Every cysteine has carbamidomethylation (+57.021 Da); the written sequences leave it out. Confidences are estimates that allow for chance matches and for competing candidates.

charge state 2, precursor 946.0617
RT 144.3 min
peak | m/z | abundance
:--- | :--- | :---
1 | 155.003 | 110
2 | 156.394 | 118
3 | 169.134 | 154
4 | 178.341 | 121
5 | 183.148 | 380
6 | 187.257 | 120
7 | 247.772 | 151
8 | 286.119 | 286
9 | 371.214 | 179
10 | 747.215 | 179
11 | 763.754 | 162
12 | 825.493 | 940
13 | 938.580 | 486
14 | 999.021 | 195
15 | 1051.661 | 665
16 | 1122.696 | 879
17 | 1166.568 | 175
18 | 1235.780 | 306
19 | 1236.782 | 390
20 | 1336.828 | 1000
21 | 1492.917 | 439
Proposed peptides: {"MGPIGVTLALLPLLQQAR": "90%"}
PTMs: none | Chemical formula: C86H151N23O22S | Mass error: -1.9 ppm | Bond coverage: 8 of 17 | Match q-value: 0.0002 | Specificity: one end was not made by the enzyme | Order not shown by the fragments: M1-P3, G5-V6, P12-R18
Interpreted peaks: 1336.828 [y12] | 825.493 [y7] | 1122.696 [y10] | 1051.661 [y9] | 938.580 [y8] | 1492.917 [y14] | 1236.782 [y11 isotope] | 1235.780 [y11] | 286.119 [b3]

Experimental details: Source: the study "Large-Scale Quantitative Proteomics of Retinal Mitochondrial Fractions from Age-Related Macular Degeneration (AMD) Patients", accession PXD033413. The sample analysed here came from Homo sapiens. Recorded for this sample: material: retinal pigment epithelium, organelle-enriched fraction; clinical group: early AMD (Minnesota Grading System stage 2). enzyme=trypsin. Data acquired on Orbitrap Fusion Lumos.